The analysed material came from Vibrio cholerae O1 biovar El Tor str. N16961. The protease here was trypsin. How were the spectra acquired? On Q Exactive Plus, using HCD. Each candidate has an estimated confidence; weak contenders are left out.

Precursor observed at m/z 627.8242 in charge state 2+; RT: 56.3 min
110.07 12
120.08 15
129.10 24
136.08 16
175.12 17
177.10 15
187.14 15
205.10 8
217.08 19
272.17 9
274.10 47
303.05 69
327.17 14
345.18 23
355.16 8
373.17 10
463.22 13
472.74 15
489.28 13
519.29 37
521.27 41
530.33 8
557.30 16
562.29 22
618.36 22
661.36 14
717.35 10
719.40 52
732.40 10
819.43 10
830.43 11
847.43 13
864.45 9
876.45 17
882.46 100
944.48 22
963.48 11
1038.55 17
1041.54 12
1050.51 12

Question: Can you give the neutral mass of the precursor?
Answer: 1253.634 Da [(m/z − 1.00728) × 2].

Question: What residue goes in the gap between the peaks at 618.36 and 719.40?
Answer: The gap comes to 101.04. The residue that fits is threonine (T), residue mass 101.05.

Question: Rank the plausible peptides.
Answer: TDGVYTVGSISR
ID confidence: 90%

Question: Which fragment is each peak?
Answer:
- 136.08: Y immonium
- 175.12: y1
- 217.08: b2
- 274.10: b3
- 345.18: a4
- 355.16: b4-18
- 373.17: b4
- 519.29: y5
- 618.36: y6
- 719.40: y7
- 864.45: y8-18
- 882.46: y8
- 1038.55: y10